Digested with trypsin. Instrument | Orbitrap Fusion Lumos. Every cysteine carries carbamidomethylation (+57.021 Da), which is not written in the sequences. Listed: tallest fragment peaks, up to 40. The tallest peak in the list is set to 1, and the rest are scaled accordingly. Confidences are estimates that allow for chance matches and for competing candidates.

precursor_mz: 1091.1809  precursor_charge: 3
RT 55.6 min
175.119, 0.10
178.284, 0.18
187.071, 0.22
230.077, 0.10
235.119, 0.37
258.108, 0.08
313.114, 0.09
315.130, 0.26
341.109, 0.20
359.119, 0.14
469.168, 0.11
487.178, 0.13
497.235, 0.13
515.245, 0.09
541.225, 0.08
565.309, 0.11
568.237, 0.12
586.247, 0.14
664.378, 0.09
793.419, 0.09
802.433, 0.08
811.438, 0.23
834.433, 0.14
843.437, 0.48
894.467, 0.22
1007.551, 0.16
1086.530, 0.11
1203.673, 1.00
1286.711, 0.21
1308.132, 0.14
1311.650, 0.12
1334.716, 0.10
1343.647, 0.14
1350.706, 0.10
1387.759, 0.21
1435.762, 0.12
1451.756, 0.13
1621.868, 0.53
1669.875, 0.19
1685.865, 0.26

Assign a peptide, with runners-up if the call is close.
GDGEQVAGGETVANWDPHTM[Oxidation]PVITEVSGFVR
Confidence: very high

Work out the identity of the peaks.
175.119	y1
187.071	GE internal
230.077	b3
235.119	PH internal
258.108	EQ internal
315.130	GEQ internal
341.109	b4-H2O
359.119	b4
469.168	b5-H2O
487.178	b5
565.309	y5
568.237	b6-H2O
586.247	b6
664.378	y6
793.419	y7
811.438	y15-CH4SO++
834.433	y15-H2O++
843.437	y15++
894.467	y8
1007.551	y9
1086.530	y19++
1203.673	y11
1286.711	y12-CH4SO
1308.132	y24++
1311.650	y25-CH4SO++
1343.647	y25++
1350.706	y12
1387.759	y13-CH4SO
1451.756	y13
1621.868	y15-CH4SO
1685.865	y15

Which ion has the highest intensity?
Peak m/z 1203.673 -> y11: the last 11 residues (PVITEVSGFVR), charge 1+.